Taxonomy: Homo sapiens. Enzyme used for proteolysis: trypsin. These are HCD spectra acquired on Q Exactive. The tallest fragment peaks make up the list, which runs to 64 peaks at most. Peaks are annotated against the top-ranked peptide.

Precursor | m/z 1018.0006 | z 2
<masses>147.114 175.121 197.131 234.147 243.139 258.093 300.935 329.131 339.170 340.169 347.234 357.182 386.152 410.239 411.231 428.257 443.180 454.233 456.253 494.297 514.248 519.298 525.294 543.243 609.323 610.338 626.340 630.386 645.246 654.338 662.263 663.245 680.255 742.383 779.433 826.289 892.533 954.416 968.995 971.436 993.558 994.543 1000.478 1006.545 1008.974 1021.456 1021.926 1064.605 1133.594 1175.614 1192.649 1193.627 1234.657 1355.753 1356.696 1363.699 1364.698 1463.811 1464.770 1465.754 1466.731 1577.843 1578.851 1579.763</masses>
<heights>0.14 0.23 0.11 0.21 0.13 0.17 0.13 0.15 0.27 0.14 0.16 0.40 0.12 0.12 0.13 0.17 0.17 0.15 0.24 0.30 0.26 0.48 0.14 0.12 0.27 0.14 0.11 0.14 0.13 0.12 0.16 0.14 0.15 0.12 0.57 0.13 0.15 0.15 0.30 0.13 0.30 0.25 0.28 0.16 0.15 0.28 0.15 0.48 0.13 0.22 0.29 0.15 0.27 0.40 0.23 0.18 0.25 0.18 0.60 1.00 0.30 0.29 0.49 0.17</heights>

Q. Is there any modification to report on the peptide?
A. No.

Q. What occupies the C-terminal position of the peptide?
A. Lysine, K.

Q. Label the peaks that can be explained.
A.
ion	m/z
y1	147.114
y2	234.147
y3	347.234
y4	494.297
y5	609.323
b6	680.255
y7	779.433
b7-17	826.289
y9	993.558
parent-18(2+)	1008.974
y10	1064.605
y11-17	1175.614
y11	1192.649

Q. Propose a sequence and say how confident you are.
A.
#1 DSFDNTYQATIGIDFLSK	very strong

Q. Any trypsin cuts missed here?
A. Missed sites: 0.

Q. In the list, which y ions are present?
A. y1, y2, y3, y4, y5, y7, y9, y10 and y11.